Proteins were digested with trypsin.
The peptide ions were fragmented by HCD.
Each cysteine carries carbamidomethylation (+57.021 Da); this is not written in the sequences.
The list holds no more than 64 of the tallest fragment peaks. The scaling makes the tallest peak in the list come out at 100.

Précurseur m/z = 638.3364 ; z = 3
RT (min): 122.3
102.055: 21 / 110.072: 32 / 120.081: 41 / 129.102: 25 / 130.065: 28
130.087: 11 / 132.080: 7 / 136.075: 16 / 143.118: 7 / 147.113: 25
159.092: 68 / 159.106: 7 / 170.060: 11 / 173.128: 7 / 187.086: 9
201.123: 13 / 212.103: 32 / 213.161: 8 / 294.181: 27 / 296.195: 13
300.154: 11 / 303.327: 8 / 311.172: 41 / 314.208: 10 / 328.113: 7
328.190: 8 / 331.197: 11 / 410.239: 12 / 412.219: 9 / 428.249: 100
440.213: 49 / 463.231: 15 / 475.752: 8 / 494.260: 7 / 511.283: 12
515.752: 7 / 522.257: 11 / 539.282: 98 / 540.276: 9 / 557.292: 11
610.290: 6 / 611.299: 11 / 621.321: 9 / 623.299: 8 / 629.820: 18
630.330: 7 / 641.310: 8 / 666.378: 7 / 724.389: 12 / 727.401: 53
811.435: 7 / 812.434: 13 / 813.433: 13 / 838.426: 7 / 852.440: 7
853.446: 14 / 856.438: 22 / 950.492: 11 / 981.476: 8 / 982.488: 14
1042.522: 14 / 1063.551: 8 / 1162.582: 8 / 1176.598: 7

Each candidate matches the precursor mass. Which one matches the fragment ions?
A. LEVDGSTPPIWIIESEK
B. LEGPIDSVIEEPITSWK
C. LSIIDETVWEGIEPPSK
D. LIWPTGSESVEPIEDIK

Answer: C
Totals of matched b and y ions: 1 for A, 3 for B, 9 for C and 1 for D.

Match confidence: 0.99
Annotation:
mz,ion
102.055,imm(E)
129.102,y1-H2O
130.087,y1-NH3
147.113,y1
159.092,imm(W)
173.128,a2
201.123,b2
296.195,b3-H2O
300.154,int EGI
314.208,b3
331.197,y3
410.239,y4-H2O
428.249,y4
539.282,y5-H2O
557.292,y5
727.401,y7
838.426,y8-H2O
856.438,y8
1042.522,y9